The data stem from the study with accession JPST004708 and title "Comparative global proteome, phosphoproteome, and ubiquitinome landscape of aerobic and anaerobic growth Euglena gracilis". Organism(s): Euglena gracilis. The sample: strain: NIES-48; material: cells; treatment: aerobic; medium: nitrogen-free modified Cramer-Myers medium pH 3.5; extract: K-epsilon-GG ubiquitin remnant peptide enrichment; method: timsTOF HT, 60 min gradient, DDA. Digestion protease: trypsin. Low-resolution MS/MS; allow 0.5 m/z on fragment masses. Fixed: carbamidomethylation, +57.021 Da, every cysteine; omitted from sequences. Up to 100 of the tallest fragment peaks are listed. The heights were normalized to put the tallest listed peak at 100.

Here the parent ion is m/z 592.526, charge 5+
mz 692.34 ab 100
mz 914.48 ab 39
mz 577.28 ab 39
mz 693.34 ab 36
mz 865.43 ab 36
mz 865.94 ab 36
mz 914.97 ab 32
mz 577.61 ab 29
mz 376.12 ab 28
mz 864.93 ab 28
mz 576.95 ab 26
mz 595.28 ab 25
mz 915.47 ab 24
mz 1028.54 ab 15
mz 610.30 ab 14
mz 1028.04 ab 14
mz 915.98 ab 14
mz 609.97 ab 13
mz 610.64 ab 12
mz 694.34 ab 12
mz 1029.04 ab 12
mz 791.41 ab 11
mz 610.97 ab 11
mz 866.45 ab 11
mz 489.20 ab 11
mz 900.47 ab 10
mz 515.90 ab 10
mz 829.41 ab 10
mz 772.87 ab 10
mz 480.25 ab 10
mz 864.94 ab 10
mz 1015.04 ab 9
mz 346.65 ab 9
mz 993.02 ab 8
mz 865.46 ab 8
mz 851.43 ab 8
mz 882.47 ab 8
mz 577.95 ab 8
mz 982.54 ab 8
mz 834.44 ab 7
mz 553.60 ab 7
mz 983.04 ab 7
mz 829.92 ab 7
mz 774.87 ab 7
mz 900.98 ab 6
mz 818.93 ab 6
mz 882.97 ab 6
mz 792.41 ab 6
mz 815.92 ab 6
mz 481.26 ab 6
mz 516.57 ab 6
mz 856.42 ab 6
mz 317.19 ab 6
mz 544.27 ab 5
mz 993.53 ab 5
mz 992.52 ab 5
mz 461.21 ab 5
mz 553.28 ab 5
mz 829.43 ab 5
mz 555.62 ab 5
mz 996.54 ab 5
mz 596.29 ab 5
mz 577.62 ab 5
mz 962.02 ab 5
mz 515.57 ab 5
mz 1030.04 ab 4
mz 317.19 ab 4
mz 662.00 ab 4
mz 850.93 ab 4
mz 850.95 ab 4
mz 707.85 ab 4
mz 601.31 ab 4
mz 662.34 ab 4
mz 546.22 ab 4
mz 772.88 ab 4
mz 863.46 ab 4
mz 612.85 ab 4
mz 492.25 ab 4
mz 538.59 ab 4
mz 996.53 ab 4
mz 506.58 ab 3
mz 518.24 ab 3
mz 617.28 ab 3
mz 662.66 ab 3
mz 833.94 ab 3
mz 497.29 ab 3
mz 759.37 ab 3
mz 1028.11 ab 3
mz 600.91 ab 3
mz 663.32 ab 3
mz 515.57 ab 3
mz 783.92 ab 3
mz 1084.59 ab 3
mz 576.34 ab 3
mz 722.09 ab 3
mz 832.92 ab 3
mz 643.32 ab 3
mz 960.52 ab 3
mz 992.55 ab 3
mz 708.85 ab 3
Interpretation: MRIAEVYHGRLAM(ox)LAVVGALVPDYLGK (confidence 0.85) / M(ox)RIAEVYHGRLAMLAVVGALVPDYLGK (confidence 0.10)
Positional isomers that this scan does not fully resolve.
PTMs: oxidation on M13 | Formula: C134H220N36O35S2 | Calculated monoisotopic mass: 2957.5983 Da | Share of listed intensity explained: 38% | Bonds covered: 13 of 26 | Measured neutral mass: 2957.594 Da
Labelled peaks, taking the likeliest candidate:
- y3, 317.19
- y6++, 346.65
- y4, 480.25
- b13+++, 515.90
- b15+++ or y5-H2O, 577.28
- y5, 595.28
- y5 M+1, 596.29
- b5, 601.31
- b16+++, 610.30
- y6, 692.34
- y6 M+1, 693.34
- y7, 791.41
- y7 M+1, 792.41
- b14++, 829.41
- b7, 863.46
- b15++, 865.43
- b16++, 914.48
- b18++, 993.02
- b19++, 1028.54